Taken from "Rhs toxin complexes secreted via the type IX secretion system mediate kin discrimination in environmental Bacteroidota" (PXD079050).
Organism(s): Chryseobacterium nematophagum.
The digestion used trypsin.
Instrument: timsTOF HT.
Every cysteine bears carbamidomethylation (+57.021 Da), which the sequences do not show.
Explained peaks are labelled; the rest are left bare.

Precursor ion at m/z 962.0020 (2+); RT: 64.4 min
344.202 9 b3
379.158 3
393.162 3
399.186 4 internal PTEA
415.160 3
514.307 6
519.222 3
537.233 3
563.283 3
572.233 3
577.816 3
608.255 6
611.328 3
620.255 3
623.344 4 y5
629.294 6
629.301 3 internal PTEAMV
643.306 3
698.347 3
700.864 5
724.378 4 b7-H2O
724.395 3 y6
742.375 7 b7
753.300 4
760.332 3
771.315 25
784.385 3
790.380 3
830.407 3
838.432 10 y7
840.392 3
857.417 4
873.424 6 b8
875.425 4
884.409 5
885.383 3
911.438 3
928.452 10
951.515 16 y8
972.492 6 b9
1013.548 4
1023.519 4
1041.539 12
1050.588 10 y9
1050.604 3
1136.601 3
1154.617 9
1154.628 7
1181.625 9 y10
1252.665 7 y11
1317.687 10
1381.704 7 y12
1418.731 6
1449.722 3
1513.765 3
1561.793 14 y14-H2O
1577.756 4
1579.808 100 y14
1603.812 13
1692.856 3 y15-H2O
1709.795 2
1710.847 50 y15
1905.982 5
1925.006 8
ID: VIMPTEAMVLNTFESIK
ID confidence: firm, 99%
Formula: C86H143N19O26S2
Share of listed intensity explained: 55%
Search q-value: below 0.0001
Neutral mass: 1921.989 Da
Order not shown by the fragments: V1-I2, P4-T5, F13-K17